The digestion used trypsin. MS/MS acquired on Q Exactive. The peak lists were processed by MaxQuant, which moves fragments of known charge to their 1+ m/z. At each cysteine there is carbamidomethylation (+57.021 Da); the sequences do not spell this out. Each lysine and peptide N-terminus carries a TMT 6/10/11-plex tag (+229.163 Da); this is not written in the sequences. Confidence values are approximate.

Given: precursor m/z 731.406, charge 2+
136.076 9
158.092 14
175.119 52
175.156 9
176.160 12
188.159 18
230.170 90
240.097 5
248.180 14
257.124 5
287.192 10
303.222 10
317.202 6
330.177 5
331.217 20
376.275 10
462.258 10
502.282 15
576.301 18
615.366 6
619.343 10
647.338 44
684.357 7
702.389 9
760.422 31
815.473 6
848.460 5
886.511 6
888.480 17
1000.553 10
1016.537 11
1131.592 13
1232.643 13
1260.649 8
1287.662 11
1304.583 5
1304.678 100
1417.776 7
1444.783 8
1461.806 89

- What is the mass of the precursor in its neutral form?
  It comes to 1460.797 Da, via (m/z − 1.00728) × 2.

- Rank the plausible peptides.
  TMNAIQQVTAR
Conf.: 0.99

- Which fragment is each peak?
  158.092 -> y1-NH3, 175.119 -> y1, 230.170 -> intact tag, 303.222 -> a1, 330.177 -> y3-NH3, 331.217 -> b1, 462.258 -> b2, 576.301 -> b3, 619.343 -> a4, 647.338 -> b4, 702.389 -> y6, 760.422 -> b5, 815.473 -> y7, 886.511 -> y8, 888.480 -> b6, 1000.553 -> y9, 1016.537 -> b7, 1131.592 -> y10, 1461.806 -> parent

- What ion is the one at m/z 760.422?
  m/z 760.422 corresponds to b5, i.e. the first 5 residues (TMNAI), charge 1+.

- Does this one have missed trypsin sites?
  Count: 0.

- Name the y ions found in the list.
  y1, y6, y7, y8, y9 and y10.

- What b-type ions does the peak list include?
  b1, b2, b3, b4, b5, b6 and b7.